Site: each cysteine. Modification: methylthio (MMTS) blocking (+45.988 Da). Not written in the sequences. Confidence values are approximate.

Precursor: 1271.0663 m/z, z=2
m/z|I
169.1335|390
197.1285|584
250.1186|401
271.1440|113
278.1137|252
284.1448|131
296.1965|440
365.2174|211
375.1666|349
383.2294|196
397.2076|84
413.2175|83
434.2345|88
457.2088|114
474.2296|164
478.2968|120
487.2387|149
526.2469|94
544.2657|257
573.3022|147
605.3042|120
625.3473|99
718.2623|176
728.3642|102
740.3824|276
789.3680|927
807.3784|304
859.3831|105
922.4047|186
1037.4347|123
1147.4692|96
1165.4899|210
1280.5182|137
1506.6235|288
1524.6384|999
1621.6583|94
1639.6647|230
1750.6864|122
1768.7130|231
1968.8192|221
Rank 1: NYPVVSIEDPFDQDDW[Oxidation]GNWTK
Confidence: 0.90
Chemical formula: C115H157N27O39; Mass error: +1.9 ppm; Share of listed intensity explained: 80%; Cleavages seen: 13 of 20; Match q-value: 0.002; Precursor neutral mass: 2540.118 Da; Order taken from the database: N1-Y2, S6-I7, P10-F11, G17-K21
Ion assignments: int. PV-CO (169.1335) | int. PV (197.1285) | a2 (250.1186) | b2 (278.1137) | int. PVV (296.1965) | b3 (375.1666) | int. PVVS (383.2294) | b4-NH3 (457.2088) | b4 (474.2296) | b5 (573.3022) | y5 (605.3042) | int. PFDQDD (718.2623) | y6-H2O (789.3680) | y6 (807.3784) | y7 (922.4047) | y8 (1037.4347) | y9-H2O (1147.4692) | y9 (1165.4899) | y10 (1280.5182) | y12-H2O (1506.6235) | y12 (1524.6384) | y13-H2O (1621.6583) | y13 (1639.6647) | y14-H2O (1750.6864) | y14 (1768.7130) | y16 (1968.8192)

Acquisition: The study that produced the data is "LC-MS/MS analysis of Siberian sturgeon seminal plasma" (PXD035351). The sample comes from Acipenser baerii. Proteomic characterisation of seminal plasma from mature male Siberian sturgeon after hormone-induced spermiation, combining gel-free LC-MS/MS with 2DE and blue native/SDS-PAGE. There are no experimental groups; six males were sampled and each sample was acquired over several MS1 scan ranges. Recorded for this sample: material: seminal plasma; treatment: LH-RH injection. Cleavage enzyme: trypsin. The instrument was Orbitrap Exploris 480.